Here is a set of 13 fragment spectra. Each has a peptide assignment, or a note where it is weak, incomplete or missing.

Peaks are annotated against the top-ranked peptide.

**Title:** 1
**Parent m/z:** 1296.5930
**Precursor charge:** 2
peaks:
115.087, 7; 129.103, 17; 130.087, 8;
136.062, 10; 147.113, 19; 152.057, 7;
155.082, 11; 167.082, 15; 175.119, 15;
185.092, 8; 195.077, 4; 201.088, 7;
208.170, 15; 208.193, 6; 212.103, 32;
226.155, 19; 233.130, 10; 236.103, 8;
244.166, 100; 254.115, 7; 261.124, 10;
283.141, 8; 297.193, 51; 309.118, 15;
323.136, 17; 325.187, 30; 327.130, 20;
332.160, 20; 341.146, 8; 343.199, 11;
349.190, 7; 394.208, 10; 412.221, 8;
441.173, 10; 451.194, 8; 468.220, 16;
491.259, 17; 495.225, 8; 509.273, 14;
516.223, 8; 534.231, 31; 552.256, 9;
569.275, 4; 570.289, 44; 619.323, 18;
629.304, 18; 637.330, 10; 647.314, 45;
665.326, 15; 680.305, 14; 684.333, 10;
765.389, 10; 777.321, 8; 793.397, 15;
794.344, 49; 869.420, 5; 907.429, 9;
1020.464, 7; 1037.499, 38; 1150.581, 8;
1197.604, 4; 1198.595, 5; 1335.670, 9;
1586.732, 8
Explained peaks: 244.166 is y2, 570.289 is y5, 1037.499 is y10, 212.103 is int. PGG, 325.187 is int. PGGI, 327.130 is int. PND, 332.160 is int. PYA, 226.155 is y2-H2O, 147.113 is y1, 129.103 is y1-H2O, 468.220 is int. PANAN, 665.326 is b8-H3PO4, 680.305 is int. PYAYGQ, 441.173 is int. NPND, 684.333 is y6, 1335.670 is y13, 495.225 is b6-H3PO4, 1150.581 is y11, 130.087 is y1-NH3, 341.146 is b4-H3PO4, 283.141 is int. PAN, 254.115 is b3-H2O, 869.420 is y8
Top hit: SSPS(+79.97)PGGIPYAYGQLPANANPNDPK [35%]; or S(+79.97)SPSPGGIPYAYGQLPANANPNDPK [35%]; or SS(+79.97)PSPGGIPYAYGQLPANANPNDPK [15%]; or something else [15%]
Too few site-determining ions to place the modification firmly.

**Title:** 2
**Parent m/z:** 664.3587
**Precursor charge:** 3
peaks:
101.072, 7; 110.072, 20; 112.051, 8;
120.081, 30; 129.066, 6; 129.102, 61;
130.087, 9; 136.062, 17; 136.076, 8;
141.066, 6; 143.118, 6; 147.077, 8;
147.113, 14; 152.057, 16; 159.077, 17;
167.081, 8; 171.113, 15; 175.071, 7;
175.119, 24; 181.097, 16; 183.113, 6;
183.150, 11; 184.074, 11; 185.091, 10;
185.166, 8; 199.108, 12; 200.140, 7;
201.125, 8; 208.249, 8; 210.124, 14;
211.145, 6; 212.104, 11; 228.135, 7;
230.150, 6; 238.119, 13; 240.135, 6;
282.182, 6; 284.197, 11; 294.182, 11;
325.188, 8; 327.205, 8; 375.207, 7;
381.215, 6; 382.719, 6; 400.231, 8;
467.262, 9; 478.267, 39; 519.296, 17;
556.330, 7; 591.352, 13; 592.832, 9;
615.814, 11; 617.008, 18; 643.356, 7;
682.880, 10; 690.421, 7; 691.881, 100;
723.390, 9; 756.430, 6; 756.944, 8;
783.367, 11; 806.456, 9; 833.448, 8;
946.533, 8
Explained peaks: 129.102 is y1-H2O, 478.267 is y4, 120.081 is imm. F, 519.296 is int. PPPNL, 147.113 is y1, 591.352 is y5, 783.367 is b7, 294.182 is y2, 130.087 is y1-NH3, 327.205 is int. NLV, 325.188 is int. PNL, 756.944 is b15-H3PO4^2+, 147.077 is a2, 175.071 is b2, 690.421 is y6, 556.330 is y10^2+, 381.215 is y3
Top hit: SSSS(+79.97)LKLPPPNLVLPSFK [50%]; or SSS(+79.97)SLKLPPPNLVLPSFK [35%]; or SS(+79.97)SSLKLPPPNLVLPSFK [5%]; or S(+79.97)SSSLKLPPPNLVLPSFK [5%]
Too few site-determining ions to place the modification firmly.

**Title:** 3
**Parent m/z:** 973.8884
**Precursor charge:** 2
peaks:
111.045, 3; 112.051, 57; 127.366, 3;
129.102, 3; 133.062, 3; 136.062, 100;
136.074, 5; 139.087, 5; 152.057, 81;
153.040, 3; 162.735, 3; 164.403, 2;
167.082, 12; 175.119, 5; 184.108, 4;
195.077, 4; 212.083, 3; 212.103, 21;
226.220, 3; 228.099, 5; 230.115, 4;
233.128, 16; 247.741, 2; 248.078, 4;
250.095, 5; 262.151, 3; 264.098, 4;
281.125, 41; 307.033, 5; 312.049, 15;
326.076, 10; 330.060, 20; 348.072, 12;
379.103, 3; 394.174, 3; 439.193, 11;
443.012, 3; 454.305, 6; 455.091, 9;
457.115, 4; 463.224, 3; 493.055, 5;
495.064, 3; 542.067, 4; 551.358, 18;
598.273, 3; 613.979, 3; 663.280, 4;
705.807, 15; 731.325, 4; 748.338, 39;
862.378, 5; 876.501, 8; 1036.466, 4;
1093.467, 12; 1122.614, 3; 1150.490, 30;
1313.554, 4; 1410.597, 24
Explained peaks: 748.338 is y7, 1150.490 is y12, 1410.597 is y14, 705.807 is y14^2+, 1093.467 is y11, 439.193 is b5-H3PO4, 326.076 is b3, 175.119 is y1, 862.378 is y8, 228.099 is b3-H3PO4, 136.074 is imm. Y, 1313.554 is y13, 262.151 is y2, 379.103 is int. S(+79.97)PN
Top hit: SAS(+79.97)PNPYGGSSNPGSMNSR [65%]; or S(+79.97)ASPNPYGGSSNPGSMNSR [30%]
Too few site-determining ions to place the modification firmly.

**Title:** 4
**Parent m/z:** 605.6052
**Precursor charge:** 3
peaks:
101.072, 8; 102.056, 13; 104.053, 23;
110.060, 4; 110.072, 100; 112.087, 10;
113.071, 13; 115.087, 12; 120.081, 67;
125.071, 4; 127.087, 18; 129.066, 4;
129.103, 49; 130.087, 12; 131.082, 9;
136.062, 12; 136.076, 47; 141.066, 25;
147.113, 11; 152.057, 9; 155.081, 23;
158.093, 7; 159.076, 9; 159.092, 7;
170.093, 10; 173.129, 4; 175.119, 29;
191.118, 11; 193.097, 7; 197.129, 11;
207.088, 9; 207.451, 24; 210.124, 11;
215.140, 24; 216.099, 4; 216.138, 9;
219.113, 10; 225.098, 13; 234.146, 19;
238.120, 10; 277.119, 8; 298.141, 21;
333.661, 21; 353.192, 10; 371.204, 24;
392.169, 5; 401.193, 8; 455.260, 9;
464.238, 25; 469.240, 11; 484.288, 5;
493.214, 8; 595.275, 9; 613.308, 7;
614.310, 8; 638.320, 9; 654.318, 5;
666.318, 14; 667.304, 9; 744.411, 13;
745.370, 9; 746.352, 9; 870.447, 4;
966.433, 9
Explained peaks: 110.072 is imm. H, 129.103 is y1-H2O, 136.076 is imm. Y, 141.066 is b2-H2O, 371.204 is y3, 234.146 is y2, 744.411 is y6, 130.087 is y1-NH3, 147.113 is y1, 238.120 is b3-H2O, 353.192 is y3-H2O, 159.076 is b2, 216.138 is y2-H2O, 131.082 is a2, 159.092 is imm. W, 654.318 is y12-H3PO4^2+, 484.288 is y4, 870.447 is y8-H3PO4
Top hit: GTPGPWGGHGS(+79.97)PYLHSK [99%]
Stretches of unproven order: G1-T2, P3-S11, P12-Y13

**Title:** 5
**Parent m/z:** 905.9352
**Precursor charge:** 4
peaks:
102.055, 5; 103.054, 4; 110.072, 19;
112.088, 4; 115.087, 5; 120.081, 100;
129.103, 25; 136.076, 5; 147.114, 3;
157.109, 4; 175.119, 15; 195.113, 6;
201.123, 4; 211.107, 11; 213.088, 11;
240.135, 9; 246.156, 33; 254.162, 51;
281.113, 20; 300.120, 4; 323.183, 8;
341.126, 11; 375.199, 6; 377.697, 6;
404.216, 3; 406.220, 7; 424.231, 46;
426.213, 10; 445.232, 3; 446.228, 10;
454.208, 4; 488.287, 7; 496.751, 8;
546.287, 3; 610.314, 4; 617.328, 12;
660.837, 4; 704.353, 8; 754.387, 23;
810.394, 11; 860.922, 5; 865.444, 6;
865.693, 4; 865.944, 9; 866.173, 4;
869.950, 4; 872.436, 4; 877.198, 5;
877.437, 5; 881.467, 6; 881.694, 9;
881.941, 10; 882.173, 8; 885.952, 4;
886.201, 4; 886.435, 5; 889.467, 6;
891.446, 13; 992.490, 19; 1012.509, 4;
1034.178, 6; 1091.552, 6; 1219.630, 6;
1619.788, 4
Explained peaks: 254.162 is b2, 424.231 is b4-H3PO4, 246.156 is y2, 754.387 is y6, 110.072 is imm. H, 992.490 is y8, 175.119 is y1, 891.446 is y7, 617.328 is y5, 213.088 is int. PD, 810.394 is y15^2+, 446.228 is y7^2+, 496.751 is y8^2+, 704.353 is y13^2+, 323.183 is b3-H3PO4, 488.287 is y4, 377.697 is y6^2+, 1091.552 is y9, 375.199 is y3, 1219.630 is y11, 102.055 is imm. E, 886.435 is b16^2+, 877.437 is b16-H2O^2+, 860.922 is y16^2+, 201.123 is int. TV, 157.109 is y1-H2O, 300.120 is int. PDS, 660.837 is y12^2+, 1619.788 is y15, 112.088 is imm. R-NH3, 610.314 is y11^2+, 546.287 is y9^2+
Top hit: RPS(+79.97)TPGGRPIPM(+15.99)TVVEETPDSTGAVTHHEIEAR [55%]; or RPST(+79.97)PGGRPIPM(+15.99)TVVEETPDSTGAVTHHEIEAR [40%]
Too few site-determining ions to place the modification firmly.

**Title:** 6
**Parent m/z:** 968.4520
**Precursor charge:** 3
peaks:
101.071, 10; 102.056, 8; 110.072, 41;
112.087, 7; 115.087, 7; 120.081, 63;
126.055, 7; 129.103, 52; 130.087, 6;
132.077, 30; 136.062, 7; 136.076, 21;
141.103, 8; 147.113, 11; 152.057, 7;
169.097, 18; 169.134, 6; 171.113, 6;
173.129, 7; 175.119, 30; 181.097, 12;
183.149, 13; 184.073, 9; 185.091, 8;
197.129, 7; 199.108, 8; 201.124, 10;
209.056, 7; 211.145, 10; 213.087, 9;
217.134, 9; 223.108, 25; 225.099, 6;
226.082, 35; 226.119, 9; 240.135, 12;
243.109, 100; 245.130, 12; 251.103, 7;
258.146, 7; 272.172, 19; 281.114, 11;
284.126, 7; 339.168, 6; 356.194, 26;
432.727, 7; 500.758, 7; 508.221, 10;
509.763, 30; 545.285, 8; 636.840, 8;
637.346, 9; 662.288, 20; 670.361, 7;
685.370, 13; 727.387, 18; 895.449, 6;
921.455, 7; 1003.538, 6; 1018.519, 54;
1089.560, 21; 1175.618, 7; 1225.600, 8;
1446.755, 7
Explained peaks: 243.109 is b2, 120.081 is imm. F, 1018.519 is y10, 110.072 is imm. H, 226.082 is b2-NH3, 175.119 is y1, 509.763 is y10^2+, 356.194 is b3, 1089.560 is y11, 727.387 is y7, 169.097 is int. AP, 183.149 is int. IP-CO, 245.130 is int. PF, 181.097 is int. PT-H2O, 201.124 is int. TV, 101.071 is imm. Q, 211.145 is int. IP, 217.134 is int. PF-CO, 226.119 is int. APG, 141.103 is int. AP-CO, 1225.600 is y25-H3PO4^2+, 545.285 is y11^2+, 199.108 is int. PT, 500.758 is y10-H2O^2+, 173.129 is int. TV-CO, 670.361 is y6, 432.727 is y8^2+, 258.146 is y5-H2O^2+, 1446.755 is y14, 112.087 is imm. R-NH3, 921.455 is y9, 225.099 is b2-H2O, 339.168 is b3-NH3, 171.113 is int. PT-CO
Top hit: NQIPTDGHATPTGS(+79.97)PFIAPGHGHGTVTR [50%]; or NQIPTDGHAT(+79.97)PTGSPFIAPGHGHGTVTR [25%]; or NQIPTDGHATPT(+79.97)GSPFIAPGHGHGTVTR [10%]; or NQIPT(+79.97)DGHATPTGSPFIAPGHGHGTVTR [5%]
Too few site-determining ions to place the modification firmly.

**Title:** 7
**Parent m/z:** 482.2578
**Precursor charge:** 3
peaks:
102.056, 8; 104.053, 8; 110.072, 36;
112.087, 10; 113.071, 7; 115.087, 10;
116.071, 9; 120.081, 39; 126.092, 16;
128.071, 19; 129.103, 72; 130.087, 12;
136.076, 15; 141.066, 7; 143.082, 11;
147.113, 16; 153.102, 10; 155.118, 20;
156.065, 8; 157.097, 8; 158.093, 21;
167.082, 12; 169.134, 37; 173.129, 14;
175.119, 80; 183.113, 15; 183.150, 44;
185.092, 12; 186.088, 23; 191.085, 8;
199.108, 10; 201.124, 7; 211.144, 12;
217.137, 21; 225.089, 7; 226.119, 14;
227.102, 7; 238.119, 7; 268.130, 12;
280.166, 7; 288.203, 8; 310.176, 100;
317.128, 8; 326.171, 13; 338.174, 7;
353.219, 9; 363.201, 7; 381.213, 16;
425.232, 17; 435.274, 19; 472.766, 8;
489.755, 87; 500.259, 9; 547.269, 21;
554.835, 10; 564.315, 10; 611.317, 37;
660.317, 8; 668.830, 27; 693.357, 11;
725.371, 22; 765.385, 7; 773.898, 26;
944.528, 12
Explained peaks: 175.119 is y1, 120.081 is imm. F, 110.072 is imm. H, 158.093 is y1-NH3, 112.087 is imm. R-NH3, 500.259 is y4, 102.056 is imm. E
Top hit: ILEQGTFGVSHTR [55%]; or PTSM(+15.99)RAPGGSGLGLK [10%]; or something else [35%]
The evidence is split between these peptides.

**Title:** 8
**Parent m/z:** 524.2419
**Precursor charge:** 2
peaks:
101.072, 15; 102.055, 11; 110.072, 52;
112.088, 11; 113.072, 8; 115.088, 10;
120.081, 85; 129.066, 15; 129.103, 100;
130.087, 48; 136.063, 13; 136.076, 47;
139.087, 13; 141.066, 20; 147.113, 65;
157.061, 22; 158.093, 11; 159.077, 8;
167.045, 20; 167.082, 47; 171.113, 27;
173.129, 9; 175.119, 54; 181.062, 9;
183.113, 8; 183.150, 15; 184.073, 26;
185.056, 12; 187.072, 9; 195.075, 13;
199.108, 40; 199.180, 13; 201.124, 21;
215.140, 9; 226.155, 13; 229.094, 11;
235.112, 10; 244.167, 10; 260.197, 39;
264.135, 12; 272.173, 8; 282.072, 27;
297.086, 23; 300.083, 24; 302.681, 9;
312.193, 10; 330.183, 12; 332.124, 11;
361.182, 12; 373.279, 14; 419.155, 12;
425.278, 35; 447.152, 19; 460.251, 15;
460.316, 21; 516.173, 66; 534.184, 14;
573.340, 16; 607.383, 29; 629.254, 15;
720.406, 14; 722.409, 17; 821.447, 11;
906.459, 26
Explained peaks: 129.103 is y1-H2O, 120.081 is imm. F, 147.113 is y1, 130.087 is y1-NH3, 260.197 is y2, 607.383 is y5, 460.316 is y4, 141.066 is b2-H3PO4, 722.409 is y6, 373.279 is y3
Top hit: AS(+79.97)SDFSLLK [55%]; or ASS(+79.97)DFSLLK [45%]
Too few site-determining ions to place the modification firmly.

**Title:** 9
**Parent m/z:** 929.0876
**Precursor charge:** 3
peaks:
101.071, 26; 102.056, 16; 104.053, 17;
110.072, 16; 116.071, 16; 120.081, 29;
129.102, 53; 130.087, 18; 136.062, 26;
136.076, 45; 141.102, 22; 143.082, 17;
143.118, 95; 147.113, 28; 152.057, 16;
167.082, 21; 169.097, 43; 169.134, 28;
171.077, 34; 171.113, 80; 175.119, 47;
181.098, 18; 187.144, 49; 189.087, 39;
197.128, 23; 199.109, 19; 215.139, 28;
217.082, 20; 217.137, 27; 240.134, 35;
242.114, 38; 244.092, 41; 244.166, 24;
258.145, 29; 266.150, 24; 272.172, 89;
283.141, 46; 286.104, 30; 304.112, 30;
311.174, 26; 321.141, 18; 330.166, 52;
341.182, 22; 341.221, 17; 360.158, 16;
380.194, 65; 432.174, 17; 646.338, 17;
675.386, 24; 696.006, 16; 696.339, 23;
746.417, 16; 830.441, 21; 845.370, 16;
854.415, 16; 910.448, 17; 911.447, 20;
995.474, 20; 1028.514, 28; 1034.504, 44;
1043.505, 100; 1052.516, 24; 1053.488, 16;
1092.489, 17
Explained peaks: 1043.505 is y20-H3PO4^2+, 143.118 is a2, 171.113 is b2, 380.194 is int. PPAN, 129.102 is y1-H2O, 330.166 is y3-NH3, 283.141 is int. PAN, 240.134 is b3-H2O, 286.104 is int. STD-H2O, 304.112 is int. STD, 258.145 is b3, 120.081 is imm. F, 147.113 is y1, 101.071 is imm. Q, 266.150 is int. PPA, 341.182 is b4-H2O, 130.087 is y1-NH3, 646.338 is y6, 432.174 is int. STDQ, 104.053 is imm. M, 1092.489 is y20^2+, 845.370 is y15-H2O^2+, 102.056 is imm. E
Top hit: AVSTDQPPANPMFATS(+79.97)NSSRPTTAEK [20%]; or AVSTDQPPANPMFATSNSS(+79.97)RPTTAEK [15%]; or AVSTDQPPANPMFAT(+79.97)SNSSRPTTAEK [10%]; or AVSTDQPPANPMFATSNS(+79.97)SRPTTAEK [10%]; or something else [45%]
Too few site-determining ions to place the modification firmly.

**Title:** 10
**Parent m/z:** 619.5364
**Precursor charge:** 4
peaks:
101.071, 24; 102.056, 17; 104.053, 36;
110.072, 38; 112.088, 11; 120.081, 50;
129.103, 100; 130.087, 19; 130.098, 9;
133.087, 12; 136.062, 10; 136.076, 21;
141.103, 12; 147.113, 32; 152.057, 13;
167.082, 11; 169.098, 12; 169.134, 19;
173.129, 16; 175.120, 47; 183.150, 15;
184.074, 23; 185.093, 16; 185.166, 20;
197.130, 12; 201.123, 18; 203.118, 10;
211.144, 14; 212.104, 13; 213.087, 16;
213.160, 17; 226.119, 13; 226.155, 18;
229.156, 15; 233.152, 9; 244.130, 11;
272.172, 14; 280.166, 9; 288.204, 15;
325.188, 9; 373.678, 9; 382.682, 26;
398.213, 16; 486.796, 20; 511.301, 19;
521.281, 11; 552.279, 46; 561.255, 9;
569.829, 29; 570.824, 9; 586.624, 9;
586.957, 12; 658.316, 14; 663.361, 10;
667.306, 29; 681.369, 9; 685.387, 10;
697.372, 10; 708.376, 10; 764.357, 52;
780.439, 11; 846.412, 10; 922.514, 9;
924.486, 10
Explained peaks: 764.357 is y6, 120.081 is imm. F, 175.120 is y1, 552.279 is y4, 104.053 is imm. M, 667.306 is y5, 382.682 is y6^2+, 101.071 is imm. Q, 511.301 is b5-H2O, 102.056 is imm. E, 398.213 is b4-H2O, 226.119 is y3^2+, 112.088 is imm. R-NH3, 922.514 is b9-H3PO4, 373.678 is y6-H2O^2+
Top hit: RASTIQS(+79.97)PVKDTSEMPDTFER [50%]; or RAS(+79.97)TIQSPVKDTSEMPDTFER [25%]; or RAST(+79.97)IQSPVKDTSEMPDTFER [15%]
Too few site-determining ions to place the modification firmly.

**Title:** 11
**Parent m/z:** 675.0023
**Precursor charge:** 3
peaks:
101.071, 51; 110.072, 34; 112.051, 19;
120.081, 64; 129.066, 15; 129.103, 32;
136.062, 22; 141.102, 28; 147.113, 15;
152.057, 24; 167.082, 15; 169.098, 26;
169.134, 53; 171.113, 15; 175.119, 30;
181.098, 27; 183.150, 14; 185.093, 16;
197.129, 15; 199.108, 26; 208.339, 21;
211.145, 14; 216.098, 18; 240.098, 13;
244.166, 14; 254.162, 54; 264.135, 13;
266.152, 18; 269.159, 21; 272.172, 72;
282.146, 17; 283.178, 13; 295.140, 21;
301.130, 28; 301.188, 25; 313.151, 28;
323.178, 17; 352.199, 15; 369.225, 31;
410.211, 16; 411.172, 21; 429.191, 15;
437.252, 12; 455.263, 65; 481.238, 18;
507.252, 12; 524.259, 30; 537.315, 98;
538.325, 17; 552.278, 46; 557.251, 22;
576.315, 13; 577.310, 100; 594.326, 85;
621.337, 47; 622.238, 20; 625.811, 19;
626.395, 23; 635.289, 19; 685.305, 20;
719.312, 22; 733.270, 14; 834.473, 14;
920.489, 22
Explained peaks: 594.326 is b6, 455.263 is y5, 101.071 is imm. Q, 621.337 is y7-H3PO4, 129.103 is y1-H2O, 301.188 is y3, 719.312 is y7, 920.489 is y10-H3PO4, 147.113 is y1, 183.150 is a2, 211.145 is b2, 283.178 is y3-H2O, 576.315 is b6-H2O
Top hit: LPAPSQPVSQPTTPS(+79.97)PGPGK [90%]
Stretches of unproven order: L1-P2, A3-Q6, P7-T13, P14-S15, P16-G17, P18-G19

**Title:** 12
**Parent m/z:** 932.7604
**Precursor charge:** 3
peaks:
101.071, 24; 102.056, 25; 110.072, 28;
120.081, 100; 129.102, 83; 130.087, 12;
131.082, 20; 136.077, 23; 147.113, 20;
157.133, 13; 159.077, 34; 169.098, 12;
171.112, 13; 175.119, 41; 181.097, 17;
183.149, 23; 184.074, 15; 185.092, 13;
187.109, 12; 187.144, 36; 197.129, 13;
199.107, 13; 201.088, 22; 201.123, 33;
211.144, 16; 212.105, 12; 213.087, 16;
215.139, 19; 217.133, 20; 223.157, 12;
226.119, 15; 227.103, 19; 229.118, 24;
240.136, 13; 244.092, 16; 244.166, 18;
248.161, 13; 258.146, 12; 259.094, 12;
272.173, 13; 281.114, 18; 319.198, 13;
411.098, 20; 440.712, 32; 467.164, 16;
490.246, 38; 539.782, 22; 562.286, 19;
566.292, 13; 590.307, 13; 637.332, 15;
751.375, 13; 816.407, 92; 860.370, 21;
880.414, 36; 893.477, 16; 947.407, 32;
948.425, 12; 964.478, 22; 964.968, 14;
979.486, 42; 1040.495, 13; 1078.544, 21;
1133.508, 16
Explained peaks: 129.102 is y1-H2O, 979.486 is b9, 490.246 is b9^2+, 880.414 is b8, 947.407 is y10-H3PO4, 440.712 is b8^2+, 110.072 is imm. H, 102.056 is imm. E, 539.782 is b10^2+, 860.370 is y9-H3PO4, 147.113 is y1, 562.286 is y5, 1133.508 is y12-H3PO4, 637.332 is b6, 319.198 is y3, 751.375 is b7, 590.307 is b11^2+, 248.161 is y2, 566.292 is b5, 223.157 is a2, 130.087 is y1-NH3
Top hit: HISDIANEVVTSAEVSVSGGS(+79.97)DNEATK [55%]; or HISDIANEVVTSAEVSVS(+79.97)GGSDNEATK [40%]
Too few site-determining ions to place the modification firmly.

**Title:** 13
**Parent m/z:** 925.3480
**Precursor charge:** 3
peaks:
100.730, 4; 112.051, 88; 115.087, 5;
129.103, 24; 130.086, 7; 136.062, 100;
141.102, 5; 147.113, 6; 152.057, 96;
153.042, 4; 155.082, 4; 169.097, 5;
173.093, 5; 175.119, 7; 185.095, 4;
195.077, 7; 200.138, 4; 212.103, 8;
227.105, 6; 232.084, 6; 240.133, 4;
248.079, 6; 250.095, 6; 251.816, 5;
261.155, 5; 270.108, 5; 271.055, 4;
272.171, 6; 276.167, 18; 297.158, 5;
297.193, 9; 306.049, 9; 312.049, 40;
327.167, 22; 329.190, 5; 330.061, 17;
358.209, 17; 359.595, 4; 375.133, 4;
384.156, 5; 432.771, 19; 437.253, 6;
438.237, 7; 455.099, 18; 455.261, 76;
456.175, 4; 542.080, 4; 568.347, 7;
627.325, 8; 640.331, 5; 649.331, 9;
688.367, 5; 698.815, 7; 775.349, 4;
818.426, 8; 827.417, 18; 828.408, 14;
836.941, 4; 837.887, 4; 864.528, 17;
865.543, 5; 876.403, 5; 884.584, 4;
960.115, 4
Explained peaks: 455.261 is y4, 129.103 is y1-H2O, 432.771 is y8^2+, 276.167 is y5-NH3^2+, 358.209 is y3, 864.528 is y8, 297.193 is int. PAK, 212.103 is b2, 130.086 is y1-NH3, 195.077 is b2-NH3, 438.237 is y4-NH3, 568.347 is y5, 437.253 is y4-H2O, 147.113 is y1, 270.108 is int. PGD, 384.156 is b4, 261.155 is y2, 456.175 is int. PGDAD
Top hit: NPGDADNDSDSDDEDS(+79.97)T(+79.97)PAKLPPNK [30%]; or NPGDADNDSDS(+79.97)DDEDST(+79.97)PAKLPPNK [15%]; or NPGDADNDS(+79.97)DSDDEDST(+79.97)PAKLPPNK [15%]; or NPGDADNDSDS(+79.97)DDEDS(+79.97)TPAKLPPNK [10%]; or something else [30%]
Too few site-determining ions to place the modification firmly.

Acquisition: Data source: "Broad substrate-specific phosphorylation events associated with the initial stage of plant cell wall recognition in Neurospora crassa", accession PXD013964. Species: Neurospora crassa. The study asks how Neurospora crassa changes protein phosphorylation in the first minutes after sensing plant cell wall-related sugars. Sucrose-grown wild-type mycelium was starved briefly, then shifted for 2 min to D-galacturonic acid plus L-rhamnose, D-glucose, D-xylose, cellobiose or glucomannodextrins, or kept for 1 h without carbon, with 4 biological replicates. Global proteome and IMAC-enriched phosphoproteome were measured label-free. Proteins were digested with trypsin. These spectra were measured on Q Exactive.